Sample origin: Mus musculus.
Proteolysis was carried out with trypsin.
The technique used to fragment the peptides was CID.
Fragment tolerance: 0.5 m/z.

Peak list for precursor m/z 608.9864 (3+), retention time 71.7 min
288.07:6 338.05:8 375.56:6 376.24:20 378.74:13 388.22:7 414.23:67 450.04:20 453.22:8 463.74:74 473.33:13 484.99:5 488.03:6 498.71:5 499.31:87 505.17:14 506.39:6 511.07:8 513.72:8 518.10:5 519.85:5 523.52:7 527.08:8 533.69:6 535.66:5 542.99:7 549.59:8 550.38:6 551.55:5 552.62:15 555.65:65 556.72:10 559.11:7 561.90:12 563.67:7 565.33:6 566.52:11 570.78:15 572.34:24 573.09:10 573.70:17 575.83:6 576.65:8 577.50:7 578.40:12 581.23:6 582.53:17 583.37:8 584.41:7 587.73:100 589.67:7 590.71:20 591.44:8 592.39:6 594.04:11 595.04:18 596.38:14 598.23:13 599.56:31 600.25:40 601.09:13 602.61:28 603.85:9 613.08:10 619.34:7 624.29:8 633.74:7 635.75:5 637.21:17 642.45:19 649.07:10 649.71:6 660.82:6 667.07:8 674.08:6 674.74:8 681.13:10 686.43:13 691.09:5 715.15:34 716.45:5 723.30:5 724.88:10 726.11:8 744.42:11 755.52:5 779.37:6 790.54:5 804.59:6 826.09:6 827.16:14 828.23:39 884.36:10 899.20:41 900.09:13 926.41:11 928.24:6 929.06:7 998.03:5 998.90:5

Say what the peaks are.
338.05 is y2; 453.22 is y3; 600.25 is y4; 715.15 is y5; 828.23 is y6; 899.20 is y7; 450.04 is y7^2; 649.07 is y11^2; 827.16 is b6; 926.41 is b7; 463.74 is b7^2; 499.31 is b8^2; 555.65 is b9^2; 744.42 is b12^2; 624.29 is b4-H2O; 601.09 is y4+i; 900.09 is y7+i

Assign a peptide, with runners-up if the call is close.
(+229.16)-QGLNNAVALDFDYR 99%

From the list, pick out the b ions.
b6, b7, b8, b9 and b12.

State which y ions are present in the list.
y2, y3, y4, y5, y6, y7 and y11.

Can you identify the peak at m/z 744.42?
Peak m/z 744.42 -> b12^2: the first 12 residues (QGLNNAVALDFD), charge 2+.

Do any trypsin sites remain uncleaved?
No missed cleavages.